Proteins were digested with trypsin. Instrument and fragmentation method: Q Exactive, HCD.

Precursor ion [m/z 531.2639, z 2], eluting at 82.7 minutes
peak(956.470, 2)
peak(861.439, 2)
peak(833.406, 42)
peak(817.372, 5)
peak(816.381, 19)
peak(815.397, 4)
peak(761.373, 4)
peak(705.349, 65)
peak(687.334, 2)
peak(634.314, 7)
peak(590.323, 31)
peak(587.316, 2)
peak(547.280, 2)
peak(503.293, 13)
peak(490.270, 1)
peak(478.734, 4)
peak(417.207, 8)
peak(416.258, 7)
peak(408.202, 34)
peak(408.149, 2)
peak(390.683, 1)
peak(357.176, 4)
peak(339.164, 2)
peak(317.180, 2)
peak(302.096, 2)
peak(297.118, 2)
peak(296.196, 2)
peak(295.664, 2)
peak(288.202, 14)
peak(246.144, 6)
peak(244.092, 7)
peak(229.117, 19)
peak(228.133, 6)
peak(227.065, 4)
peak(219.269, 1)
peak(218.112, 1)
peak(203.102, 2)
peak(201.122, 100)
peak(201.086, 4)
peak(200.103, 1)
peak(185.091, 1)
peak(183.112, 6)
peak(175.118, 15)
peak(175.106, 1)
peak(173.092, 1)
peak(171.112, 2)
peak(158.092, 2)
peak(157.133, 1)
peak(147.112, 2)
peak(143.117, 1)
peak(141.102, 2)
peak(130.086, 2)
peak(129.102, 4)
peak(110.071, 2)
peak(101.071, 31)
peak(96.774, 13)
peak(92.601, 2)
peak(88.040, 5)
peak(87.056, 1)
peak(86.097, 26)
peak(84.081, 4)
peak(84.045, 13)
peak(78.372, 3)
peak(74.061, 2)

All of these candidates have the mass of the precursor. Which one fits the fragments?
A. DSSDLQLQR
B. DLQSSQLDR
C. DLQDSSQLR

Candidate C. Totals of matched b and y ions: 2 for A, 6 for B and 11 for C.

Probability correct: 0.99
Peak annotations: 201.122 = a2 | 705.349 = y6 | 833.406 = y7 | 408.202 = y7-18^2+ | 590.323 = y5 | 101.071 = imm(Q) | 86.097 = imm(L/I) | 229.117 = b2 | 816.381 = y7-17 | 175.118 = y1 | 288.202 = y2 | 84.045 = imm(Q-17) | 503.293 = y4 | 417.207 = y7^2+ | 416.258 = y3 | 244.092 = internal QD | 88.040 = a1 | 357.176 = b3 | 815.397 = y7-18 | 295.664 = y5^2+ | 687.334 = y6-18 | 158.092 = y1-17 | 339.164 = b3-18